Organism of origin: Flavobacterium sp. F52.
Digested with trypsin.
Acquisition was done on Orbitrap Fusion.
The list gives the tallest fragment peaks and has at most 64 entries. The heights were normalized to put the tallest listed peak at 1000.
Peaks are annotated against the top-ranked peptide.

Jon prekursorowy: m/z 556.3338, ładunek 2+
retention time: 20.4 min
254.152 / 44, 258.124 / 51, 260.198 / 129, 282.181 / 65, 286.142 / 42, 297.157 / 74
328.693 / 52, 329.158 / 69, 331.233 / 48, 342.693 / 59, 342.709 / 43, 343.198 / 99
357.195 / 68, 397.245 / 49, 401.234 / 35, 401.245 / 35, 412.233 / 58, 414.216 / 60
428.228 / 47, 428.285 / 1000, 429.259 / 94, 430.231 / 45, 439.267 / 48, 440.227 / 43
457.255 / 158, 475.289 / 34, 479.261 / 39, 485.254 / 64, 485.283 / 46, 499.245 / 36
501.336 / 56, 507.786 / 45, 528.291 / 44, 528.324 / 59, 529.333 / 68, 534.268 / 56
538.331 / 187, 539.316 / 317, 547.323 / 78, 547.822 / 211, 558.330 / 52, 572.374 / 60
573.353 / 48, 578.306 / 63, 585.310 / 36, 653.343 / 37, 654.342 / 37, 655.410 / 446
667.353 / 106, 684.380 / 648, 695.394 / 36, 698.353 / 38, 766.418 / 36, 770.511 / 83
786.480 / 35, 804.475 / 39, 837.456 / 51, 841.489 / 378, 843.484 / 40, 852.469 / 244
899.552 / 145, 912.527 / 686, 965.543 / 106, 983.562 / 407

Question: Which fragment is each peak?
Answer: y2 +LK at 260.198; y3 +A at 331.233; y4 +P at 428.285; y6 +VQ at 655.410; y7 +W at 841.489; y8 +A at 912.527; y9 +A at 983.562; b4 at 457.255; b6 +VQ at 684.380; b6++ at 342.693; b8 +PA at 852.469; y5-NH3 at 539.316; b3-NH3 at 254.152; b4-NH3 at 440.227; b6-NH3 at 667.353; a4 at 429.259; prec-H2O++ at 547.323; prec-NH3++ at 547.822; internal-AW at 258.124; internal-PAL at 282.181; internal-QPA at 297.157; internal-AAW at 329.158; internal-AAWV at 428.228

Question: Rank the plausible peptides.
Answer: KAAWVQPALK
P(correct): 99%

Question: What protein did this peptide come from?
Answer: Dihydroxy-acid dehydratase (ilvD, A0AAC9D341, Flavobacterium anhuiense), residues 524 to 533.

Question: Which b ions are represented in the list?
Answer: b4, b6 and b8.

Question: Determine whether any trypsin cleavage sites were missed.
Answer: Missed after K1; count 1.